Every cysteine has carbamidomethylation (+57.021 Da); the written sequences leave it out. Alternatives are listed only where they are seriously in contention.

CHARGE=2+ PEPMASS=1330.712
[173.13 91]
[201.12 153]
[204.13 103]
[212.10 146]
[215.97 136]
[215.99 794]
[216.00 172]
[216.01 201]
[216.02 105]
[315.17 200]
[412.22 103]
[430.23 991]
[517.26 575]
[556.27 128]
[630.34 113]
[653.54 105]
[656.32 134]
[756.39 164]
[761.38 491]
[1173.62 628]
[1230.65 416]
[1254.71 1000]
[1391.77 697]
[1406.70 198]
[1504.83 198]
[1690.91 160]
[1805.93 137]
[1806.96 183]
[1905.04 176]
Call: TVNPTSGVVDWIHPAVLIMLSPEGK
Certainty: 99%
PTMs: none
Molecular formula: C121H194N30O35S
Calculated mass: 2659.4044 Da
Bond coverage: 13 of 24
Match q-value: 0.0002
Order taken from the database: T1-V2, T5-V8, V9-D10, P14-I18, P22-E23, G24-K25
Matched peaks:
[173.13 91] "a2+"
[201.12 153] "b2+"
[204.13 103] "y2+"
[212.10 146] "internal NP"
[215.97 136] "unassigned"
[215.99 794] "unassigned"
[216.00 172] "unassigned"
[216.01 201] "unassigned"
[216.02 105] "unassigned"
[315.17 200] "b3+"
[412.22 103] "b4+"
[430.23 991] "y4+"
[517.26 575] "y5+"
[556.27 128] "unassigned"
[630.34 113] "y6+"
[653.54 105] "unassigned"
[656.32 134] "unassigned"
[756.39 164] "b8+"
[761.38 491] "y7+"
[1173.62 628] "y22++"
[1230.65 416] "y23++"
[1254.71 1000] "y12+"
[1391.77 697] "y13+"
[1406.70 198] "b13+"
[1504.83 198] "y14+"
[1690.91 160] "y15+"
[1805.93 137] "unassigned"
[1806.96 183] "unassigned"
[1905.04 176] "y17+"

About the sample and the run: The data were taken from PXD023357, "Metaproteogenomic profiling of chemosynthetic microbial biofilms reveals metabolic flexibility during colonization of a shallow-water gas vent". enzyme=trypsin.